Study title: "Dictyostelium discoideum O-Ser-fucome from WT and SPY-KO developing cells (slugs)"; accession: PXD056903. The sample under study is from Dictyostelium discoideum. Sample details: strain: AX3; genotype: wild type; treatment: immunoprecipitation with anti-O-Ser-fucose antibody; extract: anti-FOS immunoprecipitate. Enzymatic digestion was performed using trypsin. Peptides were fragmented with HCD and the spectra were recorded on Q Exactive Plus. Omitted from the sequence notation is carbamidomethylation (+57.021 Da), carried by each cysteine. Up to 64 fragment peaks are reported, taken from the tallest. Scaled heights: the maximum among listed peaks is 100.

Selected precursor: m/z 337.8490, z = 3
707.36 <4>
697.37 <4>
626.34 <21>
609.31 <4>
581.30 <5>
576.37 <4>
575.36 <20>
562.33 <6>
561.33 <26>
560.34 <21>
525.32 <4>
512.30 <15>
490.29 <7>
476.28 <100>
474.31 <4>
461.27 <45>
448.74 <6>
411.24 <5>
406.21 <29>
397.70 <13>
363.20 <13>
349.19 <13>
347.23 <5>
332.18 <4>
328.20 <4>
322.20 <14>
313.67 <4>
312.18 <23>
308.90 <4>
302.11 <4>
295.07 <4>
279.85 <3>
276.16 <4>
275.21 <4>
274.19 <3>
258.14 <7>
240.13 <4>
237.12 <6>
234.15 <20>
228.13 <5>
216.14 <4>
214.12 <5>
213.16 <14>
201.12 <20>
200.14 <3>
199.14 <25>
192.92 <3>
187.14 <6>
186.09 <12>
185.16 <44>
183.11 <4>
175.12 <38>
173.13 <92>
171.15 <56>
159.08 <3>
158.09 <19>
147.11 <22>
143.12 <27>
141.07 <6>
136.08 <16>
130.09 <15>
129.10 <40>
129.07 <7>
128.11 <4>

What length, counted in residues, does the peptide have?
Its length is 9 residues.

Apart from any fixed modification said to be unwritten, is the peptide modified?
No, nothing to report.

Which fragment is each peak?
y(1)+ at 175.12, y(2)+ at 312.18, y(4)+ at 512.30, y(5)+ at 626.34, y(5)++ at 313.67, y(6)+ at 697.37, y(6)++ at 349.19, y(7)++ at 406.21, b(2)+ at 201.12, y(1)-NH3+ at 158.09, y(5)-NH3+ at 609.31, y(7)-NH3++ at 397.70, b(2)-H2O+ at 183.11, a(2)+ at 173.13

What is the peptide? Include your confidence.
- SLNANSIHR [0.99]

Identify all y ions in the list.
y1, y2, y4, y5, y6 and y7.

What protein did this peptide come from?
CBS domain-containing protein DDB_G0289609 (DDB_G0289609, Q54H97), residues 28 to 36.

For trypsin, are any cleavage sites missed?
None.

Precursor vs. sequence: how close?
We calculate m/z 337.8492, so the error is -0.6 ppm.